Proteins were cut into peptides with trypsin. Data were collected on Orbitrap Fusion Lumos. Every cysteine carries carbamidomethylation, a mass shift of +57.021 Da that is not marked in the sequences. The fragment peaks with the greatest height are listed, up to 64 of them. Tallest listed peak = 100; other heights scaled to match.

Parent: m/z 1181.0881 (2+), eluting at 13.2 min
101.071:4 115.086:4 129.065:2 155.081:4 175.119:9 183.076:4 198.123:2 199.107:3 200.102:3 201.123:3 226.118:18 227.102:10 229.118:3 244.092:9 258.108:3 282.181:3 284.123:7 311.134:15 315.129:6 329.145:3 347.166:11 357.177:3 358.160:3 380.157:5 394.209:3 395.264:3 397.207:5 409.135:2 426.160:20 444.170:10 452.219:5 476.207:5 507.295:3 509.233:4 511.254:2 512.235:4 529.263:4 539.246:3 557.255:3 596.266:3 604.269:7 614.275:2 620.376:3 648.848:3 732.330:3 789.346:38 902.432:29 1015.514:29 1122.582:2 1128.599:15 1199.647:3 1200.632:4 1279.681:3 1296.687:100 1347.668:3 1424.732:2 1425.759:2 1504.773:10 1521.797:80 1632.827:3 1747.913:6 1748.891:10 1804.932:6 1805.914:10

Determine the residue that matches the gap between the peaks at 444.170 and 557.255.
The observed gap, 113.085, agrees with the residue mass of leucine or isoleucine (L/I), 113.084.

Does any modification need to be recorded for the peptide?
None.

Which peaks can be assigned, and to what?
y1 175.119, y3 347.166, y4 476.207, y5 604.269, y6 732.330, y7 789.346, y8 902.432, y9 1015.514, y10 1128.599, y11 1199.647, y12 1296.687, y12^2+ 648.848, y14 1521.797, y17 1804.932, b3 329.145, b4 444.170, b5 557.255, b6 614.275, y14-NH3 1504.773, y15-H2O 1632.827, b2-H2O 183.076, b3-H2O 311.134, b4-H2O 426.160, b5-H2O 539.246, b6-H2O 596.266, a5 529.263, int. GP 155.081, int. PQ-CO 198.123, int. PE-CO 199.107, int. AQ 200.102, int. DL-CO 201.123, int. PQ 226.118, int. PE 227.102, int. DL 229.118, int. QD 244.092, int. QE 258.108, int. PAL 282.181, int. GPE 284.123, int. AQD 315.129, int. QDL 357.177, int. PQPA 394.209, int. PALL 395.264, int. LGPE 397.207, int. PQPAL 507.295, int. PQPALL 620.376, immonium Q 101.071

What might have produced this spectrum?
EAQDLGPEPQPALLLGQQEGDR (secure, 99%)

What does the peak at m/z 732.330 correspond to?
Ion y6 is the peak at m/z 732.330: the last 6 residues (QQEGDR), charge 1+.